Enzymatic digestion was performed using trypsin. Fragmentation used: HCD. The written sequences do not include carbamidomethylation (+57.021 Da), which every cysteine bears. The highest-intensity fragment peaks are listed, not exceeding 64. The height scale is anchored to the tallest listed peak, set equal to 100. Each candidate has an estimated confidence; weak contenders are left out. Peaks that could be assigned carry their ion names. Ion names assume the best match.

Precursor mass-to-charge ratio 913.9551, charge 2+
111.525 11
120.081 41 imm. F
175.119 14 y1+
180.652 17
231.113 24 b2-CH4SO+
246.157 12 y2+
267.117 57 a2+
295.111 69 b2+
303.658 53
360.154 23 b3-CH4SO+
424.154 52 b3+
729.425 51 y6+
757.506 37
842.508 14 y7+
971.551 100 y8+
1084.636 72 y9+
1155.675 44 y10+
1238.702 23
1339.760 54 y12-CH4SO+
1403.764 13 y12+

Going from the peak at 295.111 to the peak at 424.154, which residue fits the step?
Gap of 129.043 observed, consistent with residue mass 129.043 for glutamate (E).

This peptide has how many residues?
15 amino acid residues.

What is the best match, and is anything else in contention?
1) M(ox)FETM(ox)AIEIEQLLAR 99%

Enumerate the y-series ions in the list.
y1, y2, y6, y7, y8, y9, y10 and y12.